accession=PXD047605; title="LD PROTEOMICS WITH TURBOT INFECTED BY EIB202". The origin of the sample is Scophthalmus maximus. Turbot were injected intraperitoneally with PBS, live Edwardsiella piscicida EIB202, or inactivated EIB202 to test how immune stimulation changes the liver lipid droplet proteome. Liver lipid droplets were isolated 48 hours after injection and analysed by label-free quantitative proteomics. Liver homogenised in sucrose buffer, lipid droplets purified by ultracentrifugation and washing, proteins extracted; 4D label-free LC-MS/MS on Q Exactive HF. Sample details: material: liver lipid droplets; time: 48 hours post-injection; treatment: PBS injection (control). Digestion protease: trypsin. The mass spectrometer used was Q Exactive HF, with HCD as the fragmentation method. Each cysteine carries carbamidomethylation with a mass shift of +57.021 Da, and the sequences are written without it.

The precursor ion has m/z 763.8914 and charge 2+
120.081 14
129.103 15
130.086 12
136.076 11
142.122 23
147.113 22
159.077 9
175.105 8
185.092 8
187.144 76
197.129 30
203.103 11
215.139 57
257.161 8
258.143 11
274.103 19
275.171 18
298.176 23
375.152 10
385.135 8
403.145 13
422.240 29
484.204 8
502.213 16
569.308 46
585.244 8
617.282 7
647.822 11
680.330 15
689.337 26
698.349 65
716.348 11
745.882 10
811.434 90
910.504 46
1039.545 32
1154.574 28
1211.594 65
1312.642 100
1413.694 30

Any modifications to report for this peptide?
Negative.

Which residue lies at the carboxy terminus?
K (lysine).

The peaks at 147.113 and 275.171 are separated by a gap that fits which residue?
A gap of 128.058 fits glutamine (Q), residue mass 128.059.

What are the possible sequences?
ITTGDEVIEFFQK
P(correct): 99%
Could also be: nothing close

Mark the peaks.
147.113 (y1) | 275.171 (y2) | 422.240 (y3) | 569.308 (y4) | 698.349 (y5) | 811.434 (y6) | 910.504 (y7) | 1039.545 (y8) | 1154.574 (y9) | 1211.594 (y10) | 1312.642 (y11) | 1413.694 (y12) | 215.139 (b2) | 617.282 (b6) | 716.348 (b7) | 129.103 (y1-H2O) | 130.086 (y1-NH3) | 257.161 (y2-H2O) | 258.143 (y2-NH3) | 647.822 (y11-H2O^2+) | 197.129 (b2-H2O) | 298.176 (b3-H2O) | 187.144 (a2) | 159.077 (int(TG)) | 185.092 (int(TT-H2O)) | 203.103 (int(TT)) | 274.103 (int(TGD)) | 375.152 (int(TTGD)) | 403.145 (int(TGDE)) | 120.081 (imm. F)